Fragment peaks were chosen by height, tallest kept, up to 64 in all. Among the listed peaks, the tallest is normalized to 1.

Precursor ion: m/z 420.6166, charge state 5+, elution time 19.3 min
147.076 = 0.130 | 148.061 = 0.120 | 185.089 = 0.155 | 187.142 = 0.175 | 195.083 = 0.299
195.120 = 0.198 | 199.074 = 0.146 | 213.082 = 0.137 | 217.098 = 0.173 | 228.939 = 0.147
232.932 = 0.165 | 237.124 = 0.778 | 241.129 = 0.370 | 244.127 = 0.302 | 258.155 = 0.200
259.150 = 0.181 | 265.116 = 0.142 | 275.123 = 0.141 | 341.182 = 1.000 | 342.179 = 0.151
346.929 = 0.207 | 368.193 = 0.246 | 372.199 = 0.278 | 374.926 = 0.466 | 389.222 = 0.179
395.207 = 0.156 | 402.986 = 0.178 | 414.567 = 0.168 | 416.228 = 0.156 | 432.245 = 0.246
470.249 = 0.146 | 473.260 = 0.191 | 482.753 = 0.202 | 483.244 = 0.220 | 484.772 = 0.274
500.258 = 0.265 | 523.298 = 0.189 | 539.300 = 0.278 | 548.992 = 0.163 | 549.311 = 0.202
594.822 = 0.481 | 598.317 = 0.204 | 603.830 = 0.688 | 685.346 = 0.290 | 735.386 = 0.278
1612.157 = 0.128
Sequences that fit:
* TRNQETYETLKHEKPPQ - 99%
Mods: none; Elemental formula: C90H143N27O31; Monoisotopic mass: 2098.0443 Da; Error: +1.1 ppm; Explained intensity: 55%; Cleavages seen: 12 of 16; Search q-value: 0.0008; Species: Homo sapiens; Stretches of unproven order: T1-R2, E5-T6, T9-L10, E13-K14
What each peak is:
147.076 → y1
244.127 → y2
341.182 → y3
598.317 → y5
735.386 → y6
368.193 → y6++
432.245 → y7++
539.300 → y9++
603.830 → y10++
685.346 → y11++
258.155 → b2
372.199 → b3
500.258 → b4
594.822 → y10-H2O++
241.129 → b2-NH3
237.124 → int. TY-CO
265.116 → int. TY
523.298 → int. KHEK

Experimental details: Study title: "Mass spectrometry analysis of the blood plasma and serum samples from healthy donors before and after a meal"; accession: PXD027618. The sample was sourced from Homo sapiens. Experimental condition: material: blood serum; clinical group: healthy; extract: endogenous peptides (below 10 kDa ultrafiltrate, C18 desalted). These peptides were analyzed without prior protease digestion. The measurements were made on Q Exactive HF.